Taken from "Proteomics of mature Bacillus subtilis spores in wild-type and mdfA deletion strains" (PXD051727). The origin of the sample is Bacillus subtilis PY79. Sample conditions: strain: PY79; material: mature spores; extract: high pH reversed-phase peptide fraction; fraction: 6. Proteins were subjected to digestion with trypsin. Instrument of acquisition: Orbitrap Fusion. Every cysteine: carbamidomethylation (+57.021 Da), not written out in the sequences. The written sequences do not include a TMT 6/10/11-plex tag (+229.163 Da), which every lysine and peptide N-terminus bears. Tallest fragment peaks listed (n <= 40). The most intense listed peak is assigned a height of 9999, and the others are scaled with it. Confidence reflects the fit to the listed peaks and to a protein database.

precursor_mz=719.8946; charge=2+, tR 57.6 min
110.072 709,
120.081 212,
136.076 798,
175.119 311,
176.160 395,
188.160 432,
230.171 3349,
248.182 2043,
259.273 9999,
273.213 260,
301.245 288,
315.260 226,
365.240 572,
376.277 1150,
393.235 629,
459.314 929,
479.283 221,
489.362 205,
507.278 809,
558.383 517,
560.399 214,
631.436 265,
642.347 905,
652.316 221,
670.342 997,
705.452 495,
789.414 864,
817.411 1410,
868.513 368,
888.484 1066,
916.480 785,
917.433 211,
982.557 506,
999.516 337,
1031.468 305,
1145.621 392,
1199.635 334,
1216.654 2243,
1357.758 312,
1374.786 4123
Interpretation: YNYFVM(ox)K
Estimated confidence: 99%
Not ruled out: nothing close
Molecular formula: C63[13C]8H105N11[15N]2O16S | Mass error: +1.0 ppm | Matched intensity: 42% | Bond coverage: 6 of 6 | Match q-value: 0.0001 | Species: Bacillus subtilis | Measured neutral mass: 1437.775 Da
Assigned peaks: [(120.081, "imm(F)"), (136.076, "imm(Y)"), (230.171, "tag ion"), (365.240, "a1"), (376.277, "y1"), (393.235, "b1"), (459.314, "y2-64"), (479.283, "a2"), (507.278, "b2"), (558.383, "y3-64"), (642.347, "a3"), (670.342, "b3"), (705.452, "y4-64"), (789.414, "a4"), (817.411, "b4"), (868.513, "y5-64"), (888.484, "a5"), (916.480, "b5"), (982.557, "y6-64"), (999.516, "b6-64")]